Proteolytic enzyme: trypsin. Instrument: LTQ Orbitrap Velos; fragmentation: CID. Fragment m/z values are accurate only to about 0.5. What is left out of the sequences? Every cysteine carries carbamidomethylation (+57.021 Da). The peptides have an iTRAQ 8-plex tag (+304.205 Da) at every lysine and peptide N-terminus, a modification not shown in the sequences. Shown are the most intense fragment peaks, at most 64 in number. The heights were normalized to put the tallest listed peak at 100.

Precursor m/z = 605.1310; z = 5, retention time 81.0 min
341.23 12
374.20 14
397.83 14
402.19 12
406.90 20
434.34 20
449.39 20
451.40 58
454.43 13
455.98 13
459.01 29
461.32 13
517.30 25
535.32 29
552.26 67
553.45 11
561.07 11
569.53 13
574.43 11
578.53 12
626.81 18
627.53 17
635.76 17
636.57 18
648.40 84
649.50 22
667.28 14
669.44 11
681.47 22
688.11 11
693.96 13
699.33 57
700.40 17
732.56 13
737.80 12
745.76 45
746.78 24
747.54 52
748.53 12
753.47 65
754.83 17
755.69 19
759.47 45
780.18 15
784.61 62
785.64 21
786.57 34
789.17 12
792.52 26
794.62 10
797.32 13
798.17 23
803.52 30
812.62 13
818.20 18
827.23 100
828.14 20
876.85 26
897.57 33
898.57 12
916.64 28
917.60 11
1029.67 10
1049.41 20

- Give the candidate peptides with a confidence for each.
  {"ETLVYLTHLDYVDTEIIM(ox)TK": 0.99}

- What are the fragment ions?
  451.40 (y1+) | 552.26 (y2+) | 699.33 (y3+) | 812.62 (y4+) | 578.53 (y7++) | 759.47 (y16+++) | 535.32 (b2+) | 648.40 (b3+) | 747.54 (b4+) | 688.11 (b9++) | 745.76 (b10++) | 827.23 (b11++) | 517.30 (b2-H2O+) | 434.34 (b1+ or y1-NH3+) | 553.45 (y2+ isotope) | 649.50 (b3+ isotope) | 700.40 (y3+ isotope) | 748.53 (b4+ isotope)

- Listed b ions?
  b2, b3, b4, b9, b10 and b11.

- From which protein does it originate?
  Exportin-1 (Xpo1, Q80U96, Rattus norvegicus), residues 459 to 478 (other genes whose proteins hold it: 1).